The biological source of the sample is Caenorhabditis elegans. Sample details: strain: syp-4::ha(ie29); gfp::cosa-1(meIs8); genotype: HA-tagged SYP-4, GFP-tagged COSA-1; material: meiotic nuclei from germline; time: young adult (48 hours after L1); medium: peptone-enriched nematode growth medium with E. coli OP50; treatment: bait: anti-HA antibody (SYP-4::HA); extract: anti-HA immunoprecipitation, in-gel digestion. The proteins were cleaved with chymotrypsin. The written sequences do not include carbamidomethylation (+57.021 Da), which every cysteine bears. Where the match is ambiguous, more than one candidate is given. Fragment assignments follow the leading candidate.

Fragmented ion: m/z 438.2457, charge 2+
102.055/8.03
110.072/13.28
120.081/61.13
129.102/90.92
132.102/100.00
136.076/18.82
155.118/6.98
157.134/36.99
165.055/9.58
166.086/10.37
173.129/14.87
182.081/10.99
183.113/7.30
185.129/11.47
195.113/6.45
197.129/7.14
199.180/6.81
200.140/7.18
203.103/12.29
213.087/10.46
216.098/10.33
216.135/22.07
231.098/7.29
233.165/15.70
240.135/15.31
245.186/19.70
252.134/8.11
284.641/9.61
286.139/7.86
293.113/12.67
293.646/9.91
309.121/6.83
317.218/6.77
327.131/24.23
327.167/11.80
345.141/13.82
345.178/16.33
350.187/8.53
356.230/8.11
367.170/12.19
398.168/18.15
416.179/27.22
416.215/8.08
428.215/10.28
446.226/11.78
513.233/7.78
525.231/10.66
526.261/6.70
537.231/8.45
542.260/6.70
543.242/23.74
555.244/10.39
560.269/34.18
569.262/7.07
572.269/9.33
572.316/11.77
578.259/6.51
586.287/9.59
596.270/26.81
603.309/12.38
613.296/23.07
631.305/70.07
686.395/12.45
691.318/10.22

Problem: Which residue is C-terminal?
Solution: Leucine or isoleucine, i.e. L/I.

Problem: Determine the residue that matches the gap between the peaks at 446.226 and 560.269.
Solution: The gap is 114.043, which matches asparagine (N), residue mass 114.043.

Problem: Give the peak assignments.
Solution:
132.10: y1 +L
245.19: y2 +L
216.14: b2 +SK
345.18: b3 +E
446.23: b4 +T
560.27: b5 +N
631.31: b6 +A
327.17: b3-H2O
428.22: b4-H2O
542.26: b5-H2O
543.24: b5-NH3
613.30: b6-H2O
603.31: a6
327.13: ETN-H2O internal
345.14: ETN internal
416.18: ETNA internal
102.06: immonium E

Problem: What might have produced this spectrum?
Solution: SKETNALL - 0.99